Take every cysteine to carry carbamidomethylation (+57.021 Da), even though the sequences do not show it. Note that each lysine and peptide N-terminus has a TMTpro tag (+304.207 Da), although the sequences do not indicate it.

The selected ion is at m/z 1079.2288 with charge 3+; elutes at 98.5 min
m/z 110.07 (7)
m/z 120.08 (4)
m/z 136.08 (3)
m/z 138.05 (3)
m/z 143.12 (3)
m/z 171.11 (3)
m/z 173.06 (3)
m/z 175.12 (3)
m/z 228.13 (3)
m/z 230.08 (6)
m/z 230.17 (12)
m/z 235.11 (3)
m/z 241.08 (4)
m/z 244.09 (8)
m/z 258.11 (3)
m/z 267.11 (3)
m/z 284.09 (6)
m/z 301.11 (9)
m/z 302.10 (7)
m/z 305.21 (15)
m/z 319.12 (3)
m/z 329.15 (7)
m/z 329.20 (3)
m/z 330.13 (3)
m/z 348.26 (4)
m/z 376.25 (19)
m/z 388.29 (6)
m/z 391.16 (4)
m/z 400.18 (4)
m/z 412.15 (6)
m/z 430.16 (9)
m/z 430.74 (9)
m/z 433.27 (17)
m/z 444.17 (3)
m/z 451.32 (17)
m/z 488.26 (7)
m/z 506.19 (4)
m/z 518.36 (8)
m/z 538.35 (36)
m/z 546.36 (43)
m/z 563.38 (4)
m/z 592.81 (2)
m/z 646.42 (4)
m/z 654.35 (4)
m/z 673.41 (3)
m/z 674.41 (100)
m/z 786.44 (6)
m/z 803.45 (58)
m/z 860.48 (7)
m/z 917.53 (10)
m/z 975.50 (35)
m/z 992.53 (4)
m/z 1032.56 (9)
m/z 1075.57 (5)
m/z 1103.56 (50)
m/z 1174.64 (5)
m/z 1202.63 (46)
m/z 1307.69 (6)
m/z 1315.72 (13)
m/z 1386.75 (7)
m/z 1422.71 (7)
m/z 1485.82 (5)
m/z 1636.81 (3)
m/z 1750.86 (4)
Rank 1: AGLQEGDQVLAVNDVDFQDIEHSK
Est. probability: 99%
Close rivals: none in contention
Monoisotopic mass: 3234.6654 Da
Bonds covered: 19 of 23
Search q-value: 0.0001
Source protein: PDZ domain-containing protein 11 (Pdzd11, Q9CZG9)
Taxon: Mus musculus
Measured neutral mass: 3234.665 Da
Peak assignments: b4 = 674.41, b5 = 803.45, b8 = 1103.56, b9 = 1202.63, b3 = 546.36, y2 = 538.35, b7 = 975.50, b1 = 376.25, y1 = 451.32, b2 = 433.27, tag ion = 305.21, b10 = 1315.72, y5 = 917.53, y6 = 1032.56, QEGD internal = 430.16, GDQ internal = 301.11, DQ internal = 244.09, a3 = 518.36, EGD internal = 302.10, imm(H) = 110.07, b6 = 860.48, VND internal = 329.15, b11 = 1386.75, y9 = 1422.71, y8 = 1307.69, EGD-H2O internal = 284.09, ND internal = 230.08, y4-H2O = 786.44, a8 = 1075.57, a9 = 1174.64, b12 = 1485.82, DFQ internal = 391.16, a4 = 646.42, DFQD internal = 506.19, imm(F) = 120.08, GDQV internal = 400.18, y12 = 1750.86, a1 = 348.26, y8 2+ = 654.35, y3-H2O 2+ = 329.20, GL internal = 171.11, QV internal = 228.13, DVD internal = 330.13, EH internal = 267.11, NDVD internal = 444.17, GL-CO internal = 143.12, GD internal = 173.06, QE internal = 258.11, y11 = 1636.81

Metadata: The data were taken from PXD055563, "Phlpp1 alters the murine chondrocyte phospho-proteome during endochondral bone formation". Sample from Mus musculus. Recorded for this sample: material: chondrocytes; extract: total protein (unenriched); fraction: 04. The digest was prepared with trypsin. Instrument | Orbitrap Fusion Lumos.